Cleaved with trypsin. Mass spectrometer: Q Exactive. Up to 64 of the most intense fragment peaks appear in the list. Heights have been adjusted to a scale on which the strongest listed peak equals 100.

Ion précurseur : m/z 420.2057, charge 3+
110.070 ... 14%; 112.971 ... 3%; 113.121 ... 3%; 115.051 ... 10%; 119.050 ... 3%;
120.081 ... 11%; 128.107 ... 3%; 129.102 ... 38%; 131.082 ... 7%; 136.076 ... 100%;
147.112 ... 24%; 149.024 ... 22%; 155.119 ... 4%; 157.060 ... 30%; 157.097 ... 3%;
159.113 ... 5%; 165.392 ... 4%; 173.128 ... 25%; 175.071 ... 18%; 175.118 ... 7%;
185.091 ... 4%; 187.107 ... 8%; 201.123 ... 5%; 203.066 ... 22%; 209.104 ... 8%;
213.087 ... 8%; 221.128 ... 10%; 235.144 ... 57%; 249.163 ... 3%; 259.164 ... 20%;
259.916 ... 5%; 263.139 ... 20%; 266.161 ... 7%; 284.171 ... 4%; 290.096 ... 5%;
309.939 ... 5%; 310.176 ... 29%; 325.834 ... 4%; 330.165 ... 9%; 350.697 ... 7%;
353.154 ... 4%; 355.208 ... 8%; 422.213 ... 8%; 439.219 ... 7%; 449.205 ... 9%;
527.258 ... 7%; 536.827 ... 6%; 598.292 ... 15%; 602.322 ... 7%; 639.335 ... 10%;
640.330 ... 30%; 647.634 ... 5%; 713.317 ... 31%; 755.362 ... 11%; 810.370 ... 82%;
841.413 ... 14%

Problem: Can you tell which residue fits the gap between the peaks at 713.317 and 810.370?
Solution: The spacing comes out at 97.053. That corresponds to proline (P), residue mass 97.053.

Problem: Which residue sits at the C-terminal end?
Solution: Lysine (K).

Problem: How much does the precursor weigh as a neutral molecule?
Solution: M = (m/z − 1.00728) × 3 = 1257.595 Da.

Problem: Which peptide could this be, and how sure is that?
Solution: VYVSPDAGDAHK [99%]

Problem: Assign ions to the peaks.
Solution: 147.112 = y1+ +K, 284.171 = y2+ +H, 355.208 = y3+ +A, 527.258 = y5+ +GD, 598.292 = y6+ +A, 713.317 = y7+ +D, 810.370 = y8+ +P, 449.205 = y9++ +S, 263.139 = b2+ +VY, 129.102 = y1-H2O+, 266.161 = y2-H2O+, 235.144 = a2+, 157.097 = internal-SP-CO, 159.113 = internal-VS-CO, 185.091 = internal-SP, 187.107 = internal-VS, 209.104 = internal-AH, 213.087 = internal-PD, 110.070 = Imm-H, 136.076 = Imm-Y

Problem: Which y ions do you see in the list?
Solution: y1, y2, y3, y5, y6, y7, y8 and y9.